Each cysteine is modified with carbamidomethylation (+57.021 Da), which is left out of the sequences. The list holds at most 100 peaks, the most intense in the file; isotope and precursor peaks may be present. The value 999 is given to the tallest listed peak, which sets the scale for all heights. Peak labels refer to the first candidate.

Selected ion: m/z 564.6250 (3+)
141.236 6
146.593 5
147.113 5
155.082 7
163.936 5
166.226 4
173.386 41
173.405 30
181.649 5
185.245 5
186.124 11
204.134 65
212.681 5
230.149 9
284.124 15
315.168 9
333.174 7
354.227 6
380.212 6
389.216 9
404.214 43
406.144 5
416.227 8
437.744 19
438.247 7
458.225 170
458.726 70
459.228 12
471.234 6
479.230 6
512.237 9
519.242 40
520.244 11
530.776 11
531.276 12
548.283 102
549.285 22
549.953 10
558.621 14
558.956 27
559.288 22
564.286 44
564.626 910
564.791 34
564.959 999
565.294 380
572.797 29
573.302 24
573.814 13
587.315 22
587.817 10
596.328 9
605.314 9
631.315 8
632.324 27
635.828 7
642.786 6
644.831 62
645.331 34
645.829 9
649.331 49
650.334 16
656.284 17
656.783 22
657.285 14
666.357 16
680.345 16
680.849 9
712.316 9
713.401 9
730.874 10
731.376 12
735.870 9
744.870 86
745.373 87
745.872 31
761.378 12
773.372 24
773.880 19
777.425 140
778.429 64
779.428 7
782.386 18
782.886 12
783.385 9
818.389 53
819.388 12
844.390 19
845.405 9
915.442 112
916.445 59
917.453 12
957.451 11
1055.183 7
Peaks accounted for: 147.113 is y1 | 204.134 is y2 | 333.174 is y3 | 404.214 is y4 | 519.242 is y5 | 632.324 is y6 | 818.389 is y8 | 915.442 is y9 | 458.225 is y9++ | 572.797 is y11++ | 548.283 is b4 | 649.331 is b5 | 777.425 is b6 | 389.216 is b6++ | 437.744 is b7++ | 530.776 is b9++ | 587.315 is b10++ | 644.831 is b11++ | 680.345 is b12++ | 744.870 is b13++ | 186.124 is y2-H2O | 315.168 is y3-H2O | 416.227 is b3-NH3 | 631.315 is b5-H2O | 380.212 is b6-H2O++ | 635.828 is b11-H2O++ | 735.870 is b13-H2O++ | 558.621 is prec-H2O+++ | 564.626 is prec+++ | 155.082 is int(PG) | 230.149 is int(TK) | 284.124 is int(PGE) | 512.237 is int(PGEIN[+0.9840]) | 438.247 is b7++ isotope | 458.726 is y9++ isotope | 459.228 is y9++ 2nd isotope | 520.244 is y5 isotope | 531.276 is b9++ isotope | 549.285 is b4 isotope | 558.956 is prec-H2O+++ isotope | 559.288 is prec-H2O+++ 2nd isotope | 564.959 is prec+++ isotope | 565.294 is prec+++ 2nd isotope | 573.302 is y11++ isotope | 587.817 is b10++ isotope | 645.331 is b11++ isotope | 645.829 is b11++ 2nd isotope | 650.334 is b5 isotope | 680.849 is b12++ isotope | 745.373 is b13++ isotope | 745.872 is b13++ 2nd isotope | 778.429 is b6 isotope | 779.428 is b6 2nd isotope | 819.388 is y8 isotope | 916.445 is y9 isotope | 917.453 is y9 2nd isotope
Potential peptides:
* YRLDTKPGEIN[+0.9840]AEGK - very high, 99%
Mods: deamidation on N11; Error: +0.3 ppm; Neutral mass: 1690.853 Da

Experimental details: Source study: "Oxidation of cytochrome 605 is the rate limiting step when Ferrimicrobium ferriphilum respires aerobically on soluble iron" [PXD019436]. Species of origin: Ferrimicrobium acidiphilum DSM 19497. Recorded for this sample: run type: fraction series; strain: DSM 19497; material: cells; fraction: basic reverse phase fraction 05. The peptides come from proteins digested with trypsin. The instrument in this experiment was Orbitrap Fusion; ions were fragmented by HCD.